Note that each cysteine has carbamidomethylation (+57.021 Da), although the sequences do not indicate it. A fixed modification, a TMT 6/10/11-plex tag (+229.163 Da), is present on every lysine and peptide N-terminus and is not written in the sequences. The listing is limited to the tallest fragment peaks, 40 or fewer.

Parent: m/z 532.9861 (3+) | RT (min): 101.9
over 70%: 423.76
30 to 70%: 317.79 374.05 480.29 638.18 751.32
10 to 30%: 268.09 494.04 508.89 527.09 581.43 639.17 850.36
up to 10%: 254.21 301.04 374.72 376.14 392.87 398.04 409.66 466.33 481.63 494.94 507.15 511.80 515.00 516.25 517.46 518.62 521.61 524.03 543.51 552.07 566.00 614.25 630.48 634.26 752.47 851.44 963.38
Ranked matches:
1. APHVLVLGSGVYR (0.99)
Bonds covered: 10 of 12
Protein match: Multifunctional protein CAD (Cad, B2RQC6)
Organism: Mus musculus
Order not shown by the fragments: G10-V11, Y12-R13
Identified fragments: y4 (494.04); y6 +GS (638.18); y7 +L (751.32); y7²⁺ (376.14); y8 +V (850.36); y9 +L (963.38); b1 +A (301.04); b2 +P (398.04); b3²⁺ +H (268.09); b4 +V (634.26); b4²⁺ (317.79); b5²⁺ +L (374.05); b6²⁺ +V (423.76); b7²⁺ +L (480.29); b8²⁺ +G (508.89); b11²⁺ +SGV (630.48); a3 (507.15); prec-H2O³⁺ (527.09); y4 iso1 (494.94); y6 iso1 (639.17); y7 iso1 (752.47); y8 iso1 (851.44)

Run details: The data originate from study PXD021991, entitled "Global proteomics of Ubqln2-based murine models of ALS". The study's record names Homo sapiens and Mus musculus. Sample conditions: material: hippocampus; tmt channels: Ubqln2 knockout and wild type littermates mixed; method: TMT10-plex SPS-MS3, Orbitrap Fusion; fraction: 6. Proteolysis: trypsin. The data were collected using CID fragmentation. Fragments were measured at unit resolution, so match them within 0.5 m/z.